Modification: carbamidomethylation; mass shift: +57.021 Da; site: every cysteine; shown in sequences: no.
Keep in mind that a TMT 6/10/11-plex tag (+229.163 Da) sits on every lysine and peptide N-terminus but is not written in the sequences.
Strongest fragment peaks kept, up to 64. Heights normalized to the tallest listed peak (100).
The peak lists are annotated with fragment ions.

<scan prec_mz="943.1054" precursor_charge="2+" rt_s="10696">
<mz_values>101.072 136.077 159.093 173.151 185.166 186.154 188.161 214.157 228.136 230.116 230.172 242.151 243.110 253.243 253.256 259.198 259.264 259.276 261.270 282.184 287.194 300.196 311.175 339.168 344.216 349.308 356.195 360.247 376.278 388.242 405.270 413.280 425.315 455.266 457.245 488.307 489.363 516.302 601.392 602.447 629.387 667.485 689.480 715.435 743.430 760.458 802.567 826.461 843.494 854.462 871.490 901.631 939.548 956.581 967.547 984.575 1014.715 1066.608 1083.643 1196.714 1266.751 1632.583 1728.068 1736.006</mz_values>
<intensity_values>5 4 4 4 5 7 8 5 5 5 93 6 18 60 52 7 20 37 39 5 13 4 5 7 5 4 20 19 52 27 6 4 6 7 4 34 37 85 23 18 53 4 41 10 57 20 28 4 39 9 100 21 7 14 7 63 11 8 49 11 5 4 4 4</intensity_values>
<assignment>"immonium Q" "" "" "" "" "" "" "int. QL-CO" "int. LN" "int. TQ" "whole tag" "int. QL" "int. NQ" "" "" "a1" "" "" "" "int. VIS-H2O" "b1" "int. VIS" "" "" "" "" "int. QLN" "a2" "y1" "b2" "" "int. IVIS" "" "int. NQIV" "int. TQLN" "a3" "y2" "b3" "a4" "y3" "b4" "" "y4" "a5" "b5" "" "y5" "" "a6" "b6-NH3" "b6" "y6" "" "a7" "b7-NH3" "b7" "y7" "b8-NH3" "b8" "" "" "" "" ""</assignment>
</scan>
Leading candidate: GTQLNQIVISILK, high, 99%
Modifications: only the fixed ones
Elemental formula: C80[13C]8H155N19[15N]2O23
Precursor mass error: +7.9 ppm
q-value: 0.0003
Protein: Uncharacterized protein (MGAL_10B083541, A0A8B6H0J3)
Order taken from the database: none

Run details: Sample species: Mytilus galloprovincialis. Sample details: material: oocytes; multiplexed conditions: seawater control, DMSO 1.5 M, ethylene glycol 1.5 M, each cryoprotectant with flash freezing or monitored slow freezing; fraction: 8. Digested with trypsin. Acquisition instrument: LTQ Orbitrap Elite.